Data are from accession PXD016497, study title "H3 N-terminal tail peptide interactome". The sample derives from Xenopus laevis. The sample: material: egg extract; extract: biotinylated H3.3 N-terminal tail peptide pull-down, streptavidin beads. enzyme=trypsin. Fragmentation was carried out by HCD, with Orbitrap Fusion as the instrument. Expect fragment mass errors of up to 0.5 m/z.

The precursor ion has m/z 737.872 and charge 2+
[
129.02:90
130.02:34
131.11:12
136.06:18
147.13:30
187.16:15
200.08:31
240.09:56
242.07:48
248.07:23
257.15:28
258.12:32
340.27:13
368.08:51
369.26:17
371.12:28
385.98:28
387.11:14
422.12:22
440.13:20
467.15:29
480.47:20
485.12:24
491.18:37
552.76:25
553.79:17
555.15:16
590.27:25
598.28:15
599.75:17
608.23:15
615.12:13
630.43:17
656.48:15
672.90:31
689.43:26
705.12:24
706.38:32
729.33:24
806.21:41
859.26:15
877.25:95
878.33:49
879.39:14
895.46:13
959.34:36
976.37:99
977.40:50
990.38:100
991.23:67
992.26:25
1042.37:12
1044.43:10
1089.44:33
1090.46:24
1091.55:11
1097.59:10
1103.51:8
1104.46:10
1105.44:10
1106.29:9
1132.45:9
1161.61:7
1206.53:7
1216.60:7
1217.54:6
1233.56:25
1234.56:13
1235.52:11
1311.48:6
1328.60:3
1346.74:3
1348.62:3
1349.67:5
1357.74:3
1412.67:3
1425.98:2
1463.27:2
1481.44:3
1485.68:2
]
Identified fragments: y1 at 147.13, y2 at 248.07, y4 at 491.18, y5 at 590.27, y6 at 705.12, y7 at 806.21, y8 at 877.25, y9 at 990.38, y10 at 1089.44, b2 at 187.16, b3 at 258.12, b4 at 385.98, b5 at 485.12, b6 at 598.28, y1-H2O at 129.02, y8-H2O at 859.26, b3-H2O at 240.09, b4-H2O at 368.08, b5-H2O at 467.15, b13-NH3 at 1311.48, b4-H2O iso1 at 369.26, y8 iso1 at 878.33, y9 iso1 at 991.23, y10 iso1 at 1090.46
Ranking:
#1 EGAQVIATDVNETK, probability 99%
Chemical formula: C61H103N17O25 | Explained intensity: 49% | Cleavages seen: 11 of 13 | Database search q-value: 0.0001 | Species: Xenopus laevis | Neutral mass: 1473.729 Da | Residues the ladder does not order: E1-G2, N11-E12